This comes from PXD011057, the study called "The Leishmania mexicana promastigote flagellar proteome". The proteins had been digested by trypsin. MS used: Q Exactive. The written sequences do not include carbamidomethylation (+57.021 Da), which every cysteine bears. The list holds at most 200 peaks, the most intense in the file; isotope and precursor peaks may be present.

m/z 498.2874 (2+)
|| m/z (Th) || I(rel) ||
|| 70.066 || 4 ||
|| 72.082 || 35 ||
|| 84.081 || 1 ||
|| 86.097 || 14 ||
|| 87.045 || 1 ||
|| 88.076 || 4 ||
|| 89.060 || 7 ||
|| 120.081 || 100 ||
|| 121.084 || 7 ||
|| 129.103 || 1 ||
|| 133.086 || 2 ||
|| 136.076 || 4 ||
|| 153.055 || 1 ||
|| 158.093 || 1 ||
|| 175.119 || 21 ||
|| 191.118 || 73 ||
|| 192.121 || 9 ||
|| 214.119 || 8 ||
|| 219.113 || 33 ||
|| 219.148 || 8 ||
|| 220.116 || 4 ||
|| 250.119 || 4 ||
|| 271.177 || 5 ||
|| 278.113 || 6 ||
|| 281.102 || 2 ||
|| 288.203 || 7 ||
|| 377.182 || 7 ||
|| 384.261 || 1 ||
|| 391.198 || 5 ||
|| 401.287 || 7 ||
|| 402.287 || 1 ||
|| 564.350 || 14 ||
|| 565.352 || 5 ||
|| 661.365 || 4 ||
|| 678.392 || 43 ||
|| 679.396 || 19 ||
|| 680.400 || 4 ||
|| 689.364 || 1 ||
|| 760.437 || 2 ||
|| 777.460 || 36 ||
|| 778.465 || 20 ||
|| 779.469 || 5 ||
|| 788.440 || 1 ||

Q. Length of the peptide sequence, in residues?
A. Residue count: 8.

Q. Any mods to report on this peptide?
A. None to report.

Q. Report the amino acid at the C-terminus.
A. That is arginine (R).

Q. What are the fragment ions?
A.
* 175.119 = y1 +R
* 288.203 = y2 +L
* 401.287 = y3 +I
* 564.350 = y4 +Y
* 678.392 = y5 +N
* 777.460 = y6 +V
* 219.113 = b2 +AF
* 158.093 = y1-NH3
* 271.177 = y2-NH3
* 384.261 = y3-NH3
* 661.365 = y5-NH3
* 760.437 = y6-NH3
* 191.118 = a2
* 214.119 = internal VN
* 250.119 = internal NY-CO
* 278.113 = internal NY
* 377.182 = internal VNY
* 391.198 = internal NYI
* 72.082 = immonium V
* 86.097 = immonium L/I
* 120.081 = immonium F
* 136.076 = immonium Y
* 121.084 = immonium F M+1
* 192.121 = a2 M+1
* 220.116 = b2 M+1
* 402.287 = y3 M+1
* 565.352 = y4 M+1
* 679.396 = y5 M+1
* 680.400 = y5 M+2
* 778.465 = y6 M+1
* 779.469 = y6 M+2

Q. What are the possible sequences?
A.
1) AFVNYILR 99%

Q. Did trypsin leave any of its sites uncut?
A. No, none.

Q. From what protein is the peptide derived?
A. GIPL galf transferase (LMXM_31_3990, E9B3H7), residues 477 to 484.